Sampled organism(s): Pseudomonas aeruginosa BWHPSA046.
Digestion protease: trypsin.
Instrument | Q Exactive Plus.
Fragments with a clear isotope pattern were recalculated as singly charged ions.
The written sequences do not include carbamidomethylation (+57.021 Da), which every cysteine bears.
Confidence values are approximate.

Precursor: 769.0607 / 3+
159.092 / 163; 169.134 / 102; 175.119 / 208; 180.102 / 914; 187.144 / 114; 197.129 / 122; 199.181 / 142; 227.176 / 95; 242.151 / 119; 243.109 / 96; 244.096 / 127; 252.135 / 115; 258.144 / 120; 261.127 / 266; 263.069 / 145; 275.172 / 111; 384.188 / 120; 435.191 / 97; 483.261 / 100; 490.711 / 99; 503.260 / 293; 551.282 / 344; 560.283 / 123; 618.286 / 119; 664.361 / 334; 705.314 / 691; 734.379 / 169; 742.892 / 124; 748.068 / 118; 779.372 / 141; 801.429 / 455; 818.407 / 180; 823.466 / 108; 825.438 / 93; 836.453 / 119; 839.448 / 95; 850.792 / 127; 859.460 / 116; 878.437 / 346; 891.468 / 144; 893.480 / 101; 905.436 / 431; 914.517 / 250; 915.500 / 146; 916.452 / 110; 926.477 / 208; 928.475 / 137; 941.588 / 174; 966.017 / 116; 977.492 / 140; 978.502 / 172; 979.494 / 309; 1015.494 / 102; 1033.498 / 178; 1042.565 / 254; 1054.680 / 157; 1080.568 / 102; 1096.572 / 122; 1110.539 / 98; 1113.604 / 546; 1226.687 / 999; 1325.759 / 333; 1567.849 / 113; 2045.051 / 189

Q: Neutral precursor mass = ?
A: Subtract 1.00728 from the m/z and multiply the result by 3: 2304.160 Da.

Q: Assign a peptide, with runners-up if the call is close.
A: IM(+15.99)DGSFANQVLAQIHLFEQK - secure, 99%

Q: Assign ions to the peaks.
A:
| m/z | ion |
|---|---|
| 197.129 | b2-CH4SO |
| 258.144 | y2-NH3 |
| 261.127 | b2 |
| 275.172 | y2 |
| 551.282 | y4 |
| 664.361 | y5 |
| 801.429 | y6 |
| 893.480 | y15 2+ |
| 914.517 | y7 |
| 928.475 | y16-NH3 2+ |
| 1042.565 | y8 |
| 1096.572 | y9-NH3 |
| 1113.604 | y9 |
| 1226.687 | y10 |
| 1325.759 | y11 |
| 1567.849 | y13 |
| 2045.051 | y18 |

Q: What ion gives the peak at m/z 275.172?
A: Ion: y2. m/z: 275.172. Corresponds to the last 2 residues (QK), charge 1+.

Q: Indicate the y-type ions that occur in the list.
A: y2, y4, y5, y6, y7, y8, y9, y10, y11, y13, y15 and y18.